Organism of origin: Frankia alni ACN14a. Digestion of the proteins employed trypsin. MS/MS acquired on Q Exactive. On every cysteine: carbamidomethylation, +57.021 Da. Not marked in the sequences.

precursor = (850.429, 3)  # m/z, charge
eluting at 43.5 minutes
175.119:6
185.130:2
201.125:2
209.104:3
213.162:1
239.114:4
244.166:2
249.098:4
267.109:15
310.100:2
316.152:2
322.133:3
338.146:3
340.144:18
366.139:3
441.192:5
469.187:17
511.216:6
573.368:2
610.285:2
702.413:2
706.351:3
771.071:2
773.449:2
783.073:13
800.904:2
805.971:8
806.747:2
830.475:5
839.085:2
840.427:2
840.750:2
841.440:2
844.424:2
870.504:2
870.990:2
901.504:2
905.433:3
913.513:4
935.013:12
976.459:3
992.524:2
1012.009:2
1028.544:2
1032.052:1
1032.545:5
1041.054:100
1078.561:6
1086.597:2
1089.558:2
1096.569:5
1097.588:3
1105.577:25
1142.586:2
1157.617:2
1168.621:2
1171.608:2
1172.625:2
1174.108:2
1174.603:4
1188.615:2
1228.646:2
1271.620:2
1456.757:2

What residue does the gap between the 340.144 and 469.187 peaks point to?
The interval measures 129.043 and matches glutamate (E), residue mass 129.043.

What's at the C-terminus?
The residue is arginine (R).

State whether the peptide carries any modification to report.
No, none.

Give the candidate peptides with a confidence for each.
{"MAHEPDEELRIAAGQQAEITALR": "99%"}

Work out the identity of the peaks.
y1 at 175.119, y5 at 573.368, y6 at 702.413, y7 at 773.449, y8 at 901.504, y10 at 1086.597, y11 at 1157.617, y12 at 1228.646, y15^2 at 805.971, y16^2 at 870.504, y17^2 at 935.013, y18^2 at 992.524, y19^2 at 1041.054, y20^2 at 1105.577, y21^2 at 1174.108, y21^3 at 783.073, y22^3 at 806.747, b3 at 340.144, b4 at 469.187, y19-H2O^2 at 1032.052, y19-NH3^2 at 1032.545, y20-H2O^2 at 1096.569, b3-H2O at 322.133, a4 at 441.192, precursor-H2O^3 at 844.424, int(IA) at 185.130, int(AH) at 209.104, int(HE-CO) at 239.114, int(HE-H2O) at 249.098, int(HE) at 267.109, int(AHE) at 338.146, y21^2 iso1 at 1174.603